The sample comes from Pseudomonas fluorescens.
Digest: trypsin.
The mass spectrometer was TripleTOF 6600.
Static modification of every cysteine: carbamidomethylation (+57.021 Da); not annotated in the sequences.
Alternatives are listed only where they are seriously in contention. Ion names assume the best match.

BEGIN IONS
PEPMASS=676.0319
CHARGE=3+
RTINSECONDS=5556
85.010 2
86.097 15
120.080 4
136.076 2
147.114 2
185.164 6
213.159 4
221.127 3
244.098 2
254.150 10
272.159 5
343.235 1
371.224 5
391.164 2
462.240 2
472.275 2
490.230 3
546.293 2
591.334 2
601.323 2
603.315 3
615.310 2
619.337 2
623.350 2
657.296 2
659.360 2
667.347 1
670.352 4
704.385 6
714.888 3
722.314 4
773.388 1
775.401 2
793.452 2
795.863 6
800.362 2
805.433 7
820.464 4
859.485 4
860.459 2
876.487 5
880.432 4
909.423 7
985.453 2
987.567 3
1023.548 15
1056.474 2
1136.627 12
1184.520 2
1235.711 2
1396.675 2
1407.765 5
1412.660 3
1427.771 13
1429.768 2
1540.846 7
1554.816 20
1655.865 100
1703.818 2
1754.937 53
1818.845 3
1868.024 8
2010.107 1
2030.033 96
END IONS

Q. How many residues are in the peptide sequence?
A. It has 19 residues.

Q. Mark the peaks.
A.
mz,ion
86.097,immonium L/I
120.080,immonium F
147.114,y1
185.164,internal LV-CO
213.159,internal LV
254.150,b3-H2O
272.159,b3
343.235,a4
371.224,b4
472.275,b5
601.323,b6-H2O
619.337,b6
667.347,y12-NH3++
670.352,prec-NH3+++
704.385,y6
773.388,b8-H2O
805.433,y7
876.487,y8
1023.548,y9
1136.627,y10
1235.711,y11
1407.765,y13
1554.816,y14
1655.865,y15
1754.937,y16
1868.024,y17

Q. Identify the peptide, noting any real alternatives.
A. GTLVTFGDVLFATNKSDLK
Match probability: 99%
Other candidates: none